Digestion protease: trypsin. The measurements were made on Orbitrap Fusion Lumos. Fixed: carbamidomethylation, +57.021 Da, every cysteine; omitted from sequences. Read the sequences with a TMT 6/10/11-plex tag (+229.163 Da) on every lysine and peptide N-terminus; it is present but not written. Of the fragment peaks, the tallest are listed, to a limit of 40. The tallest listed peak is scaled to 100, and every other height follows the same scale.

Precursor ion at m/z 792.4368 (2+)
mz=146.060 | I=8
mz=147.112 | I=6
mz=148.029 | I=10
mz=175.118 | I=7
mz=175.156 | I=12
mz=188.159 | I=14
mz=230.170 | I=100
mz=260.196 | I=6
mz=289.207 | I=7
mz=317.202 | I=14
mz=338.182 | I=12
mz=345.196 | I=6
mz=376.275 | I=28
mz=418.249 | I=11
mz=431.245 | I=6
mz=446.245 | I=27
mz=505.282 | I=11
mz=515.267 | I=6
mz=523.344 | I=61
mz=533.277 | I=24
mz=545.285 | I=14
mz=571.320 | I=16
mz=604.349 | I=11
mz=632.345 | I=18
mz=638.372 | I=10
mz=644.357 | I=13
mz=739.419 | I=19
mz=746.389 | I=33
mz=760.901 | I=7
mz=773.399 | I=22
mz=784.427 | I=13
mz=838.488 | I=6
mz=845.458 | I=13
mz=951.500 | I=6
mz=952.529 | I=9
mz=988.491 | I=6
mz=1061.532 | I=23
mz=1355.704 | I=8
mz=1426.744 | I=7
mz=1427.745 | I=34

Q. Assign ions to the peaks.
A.
y1 +K	376.275
y2 +F	523.344
y3 +D	638.372
y4 +T	739.419
y5 +V	838.488
y6 +N	952.529
b1 +S	317.202
b2 +E	446.245
b3 +S	533.277
b4 +V	632.345
b5 +N	746.389
b6 +V	845.458
b8 +TD	1061.532
b3-18	515.267
a1	289.207
a2	418.249
a3	505.282
a4	604.349
cleaved tag	230.170

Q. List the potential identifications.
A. SESVNVTDFK (0.99)

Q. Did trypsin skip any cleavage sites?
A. Zero.

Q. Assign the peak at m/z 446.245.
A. mz=446.245; ion=b2; description=the first 2 residues (SE), charge 1+